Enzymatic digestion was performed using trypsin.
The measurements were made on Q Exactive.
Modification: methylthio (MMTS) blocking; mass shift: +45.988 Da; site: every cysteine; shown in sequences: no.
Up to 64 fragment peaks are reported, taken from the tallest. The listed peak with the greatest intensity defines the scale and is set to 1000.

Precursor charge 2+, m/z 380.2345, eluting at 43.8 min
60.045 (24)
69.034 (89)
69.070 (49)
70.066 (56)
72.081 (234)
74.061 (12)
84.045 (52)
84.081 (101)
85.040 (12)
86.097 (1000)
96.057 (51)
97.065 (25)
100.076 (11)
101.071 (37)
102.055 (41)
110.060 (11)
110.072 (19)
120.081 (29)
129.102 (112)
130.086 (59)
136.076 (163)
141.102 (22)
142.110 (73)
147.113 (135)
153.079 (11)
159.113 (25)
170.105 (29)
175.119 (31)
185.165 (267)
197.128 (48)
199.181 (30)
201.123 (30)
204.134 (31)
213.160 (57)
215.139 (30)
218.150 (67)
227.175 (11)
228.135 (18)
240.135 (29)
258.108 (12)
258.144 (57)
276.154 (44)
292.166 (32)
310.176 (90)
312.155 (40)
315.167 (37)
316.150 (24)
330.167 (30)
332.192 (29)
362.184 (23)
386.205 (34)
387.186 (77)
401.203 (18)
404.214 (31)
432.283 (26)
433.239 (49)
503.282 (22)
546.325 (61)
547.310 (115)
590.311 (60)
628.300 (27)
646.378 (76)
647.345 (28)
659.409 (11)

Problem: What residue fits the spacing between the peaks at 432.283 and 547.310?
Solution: Gap 115.027: aspartate (D), residue mass 115.027.

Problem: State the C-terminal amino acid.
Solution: K (lysine).

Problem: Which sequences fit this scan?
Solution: IVDTLAK
Assignment confidence: fairly high, 95%

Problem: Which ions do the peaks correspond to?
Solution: imm. V (72.081), imm. T (74.061), imm. K-NH3 (84.081), imm. L/I (86.097), y1-H2O+ (129.102), y1-NH3+ (130.086), y1+ (147.113), a2+ (185.165), int(TL-H2O) (197.128), y2-NH3+ (201.123), b2+ (213.160), int(TL) (215.139), y2+ (218.150), b3-H2O+ (310.176), int(DTL-H2O) (312.155), int(VDT) (316.150), int(DTL) (330.167), int(DTLA) (401.203), y4+ (432.283), y5+ (547.310), y6+ (646.378)

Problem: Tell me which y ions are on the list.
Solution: y1, y2, y4, y5 and y6.